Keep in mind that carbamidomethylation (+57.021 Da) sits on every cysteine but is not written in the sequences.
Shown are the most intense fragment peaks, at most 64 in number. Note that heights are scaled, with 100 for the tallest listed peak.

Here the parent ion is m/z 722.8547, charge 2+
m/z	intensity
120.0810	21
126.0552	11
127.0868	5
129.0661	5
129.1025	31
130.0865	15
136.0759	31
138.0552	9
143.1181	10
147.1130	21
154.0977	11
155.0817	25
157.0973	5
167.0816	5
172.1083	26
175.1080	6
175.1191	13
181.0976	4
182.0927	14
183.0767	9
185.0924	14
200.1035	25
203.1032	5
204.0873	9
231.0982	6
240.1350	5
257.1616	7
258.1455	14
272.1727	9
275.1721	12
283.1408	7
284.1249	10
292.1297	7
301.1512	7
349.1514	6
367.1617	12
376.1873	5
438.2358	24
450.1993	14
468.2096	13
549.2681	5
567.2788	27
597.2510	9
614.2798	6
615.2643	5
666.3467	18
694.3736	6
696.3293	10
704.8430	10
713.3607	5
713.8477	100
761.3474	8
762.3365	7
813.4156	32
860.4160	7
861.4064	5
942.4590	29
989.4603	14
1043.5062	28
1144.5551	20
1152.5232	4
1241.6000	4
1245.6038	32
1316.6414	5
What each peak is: {"parent-H2O++": 713.85, "y_6+": 813.42, "y_10+": 1245.60, "immonium Y": 136.08, "y_1-H2O+": 129.10, "y_7+": 942.46, "y_8+": 1043.51, "y_4+": 567.28, "a_2+": 172.11, "b_2+": 200.10, "y_3+": 438.24, "y_1+": 147.11, "immonium F": 120.08, "y_9+": 1144.56, "y_5+": 666.35, "y_1-NH3+": 130.09, "y_2-NH3+": 258.15, "b_9-H2O+": 989.46, "b_2-H2O+": 182.09, "int(TT-H2O)": 185.09, "y_2+": 275.17, "b_3-NH3+": 284.12, "b_2-NH3+": 183.08, "b_7-H2O+": 761.35, "y_2-H2O+": 257.16, "b_3-H2O+": 283.14, "int(YQ)": 292.13, "b_8-H2O+": 860.42, "b_3+": 301.15, "b_7-NH3+": 762.34, "b_6-H2O+": 614.28, "int(TE)": 231.10, "int(TT-CO)": 175.11, "b_8-NH3+": 861.41, "int(TT)": 203.10, "y_11+": 1316.64, "y_4-H2O+": 549.27, "b_6-NH3+": 615.26, "int(EFV)": 376.19, "b_10-H2O+": 1152.52}
Proposed sequence: QATTTEFVEYQK
How sure: 0.99
Modifications: none
Chemical formula: C64H97N15O23
Calculated mass: 1443.6882 Da
Mass error: +4.6 ppm
Intensity explained: 76%
Bond coverage: 11 of 11
Protein: Serine hydroxymethyltransferase (692975, Q2F5L3)
Position in protein: 301-312
Protein's organism: Bombyx mori
Residues whose order the peaks leave open: none

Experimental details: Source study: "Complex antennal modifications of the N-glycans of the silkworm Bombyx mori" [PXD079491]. The sample analysed here came from Bombyx mori. Sample details: extract: HILIC glycopeptide enrichment, trypsin in-solution digest. Protein digestion was performed with trypsin. Peptides were fragmented with HCD and the spectra were recorded on Q Exactive HF.